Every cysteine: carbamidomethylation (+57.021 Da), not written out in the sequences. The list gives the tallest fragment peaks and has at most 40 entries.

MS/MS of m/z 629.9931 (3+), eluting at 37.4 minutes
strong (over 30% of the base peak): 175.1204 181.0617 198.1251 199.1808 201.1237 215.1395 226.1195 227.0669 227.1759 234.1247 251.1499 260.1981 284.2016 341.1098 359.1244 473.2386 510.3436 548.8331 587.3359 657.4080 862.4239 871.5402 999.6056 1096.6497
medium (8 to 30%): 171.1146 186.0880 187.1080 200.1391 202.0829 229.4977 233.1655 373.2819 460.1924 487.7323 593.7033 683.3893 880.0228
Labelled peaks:
260.1981	y2
373.2819	y3
510.3436	y4
657.4080	y5
871.5402	y7
999.6056	y8
1096.6497	y9
548.8331	y9^2
359.1244	b3
683.3893	y12-NH3^2
227.0669	b2-H2O
341.1098	b3-H2O
862.4239	b15-H2O^2
186.0880	internal-QG
198.1251	internal-PQ-CO
199.1808	internal-LL-CO
215.1395	internal-TL
226.1195	internal-PQ
227.1759	internal-LL
251.1499	internal-HL
Best hit: EDNFQGTPQTLFHLLK
Chance of being right: 99%
PTMs: none
Chemical formula: C86H130N22O26
Monoisotopic mass: 1886.9527 Da
Mass error: +2.5 ppm
Backbone bonds with an ion: 8 of 15
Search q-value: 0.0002
Measured neutral mass: 1886.957 Da

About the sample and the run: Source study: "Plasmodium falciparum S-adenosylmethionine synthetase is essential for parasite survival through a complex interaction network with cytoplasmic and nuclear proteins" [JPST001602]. Sample details: organism: Plasmodium falciparum; strain: NF54; extract: streptavidin pull-down of biotinylated proteins; method: nanoLC-MS/MS Orbitrap Exploris 480 DDA positive mode. The proteins had been digested by trypsin. Fragmentation used: HCD.